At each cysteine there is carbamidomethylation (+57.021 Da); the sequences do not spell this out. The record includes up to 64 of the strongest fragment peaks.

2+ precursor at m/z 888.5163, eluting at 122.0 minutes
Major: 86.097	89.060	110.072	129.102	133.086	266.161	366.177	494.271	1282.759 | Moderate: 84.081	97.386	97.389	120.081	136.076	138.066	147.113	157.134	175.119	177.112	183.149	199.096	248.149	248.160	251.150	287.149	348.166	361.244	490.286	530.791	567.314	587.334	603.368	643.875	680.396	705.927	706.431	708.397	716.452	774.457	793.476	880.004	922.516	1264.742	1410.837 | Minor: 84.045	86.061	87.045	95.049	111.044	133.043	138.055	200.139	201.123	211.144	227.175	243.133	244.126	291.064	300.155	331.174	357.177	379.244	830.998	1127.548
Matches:
1. DLHKPIQEVIIELTK, 99%
Calculated monoisotopic mass: 1775.0193 Da
Precursor mass error: -0.7 ppm
Matched intensity: 73%
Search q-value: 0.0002
From protein: All-trans-retinol dehydrogenase [NAD(+)] ADH4 (ADH4, P08319)
Protein positions: 251-265
Order not fixed by the main ion series: P5-V9
Labelled peaks:
| m/z | ion |
|---|---|
| 366.177 | b3 |
| 1282.759 | y11 |
| 110.072 | imm(H) |
| 266.161 | int(HK) |
| 494.271 | b4 |
| 86.097 | imm(L/I) |
| 129.102 | y1-H2O |
| 348.166 | b3-H2O |
| 587.334 | b10++ |
| 248.160 | y2 |
| 147.113 | y1 |
| 708.397 | b12++ |
| 84.081 | imm(K-NH3) |
| 567.314 | int(PIQEV) |
| 680.396 | int(PIQEVI) |
| 361.244 | y3 |
| 603.368 | y5 |
| 490.286 | y4 |
| 530.791 | b9++ |
| 774.457 | y13++ |
| 183.149 | int(PI-CO) |
| 251.150 | int(LH) |
| 716.452 | y6 |
| 643.875 | b11++ |
| 706.431 | y12++ isotope |
| 880.004 | parent-NH3++ |
| 705.927 | y12++ |
| 1264.742 | y11-H2O |
| 211.144 | int(PI) |
| 243.133 | int(IE) |
| 84.045 | imm(E-H2O) |
| 227.175 | int(II) |
| 379.244 | int(LHK) |
| 830.998 | y14++ |
| 201.123 | a2 |
| 357.177 | int(QEV) |

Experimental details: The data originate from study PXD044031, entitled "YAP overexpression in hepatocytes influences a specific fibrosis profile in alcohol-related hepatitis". The sample was prepared from Homo sapiens. The study examines fibrogenesis in severe alcohol-related hepatitis and how YAP-activated hepatocytes influence myofibroblast stimulation. Bulk proteomics compared soluble and insoluble protein fractions of liver tissue from patients with severe alcohol-related hepatitis, alcohol-related cirrhosis and healthy controls. Sample details: material: liver tissue; extract: insoluble fraction (RIPA pellet re-extraction). Enzymatic digestion was performed using trypsin. Acquisition details: instrument Q Exactive Plus, fragmentation HCD.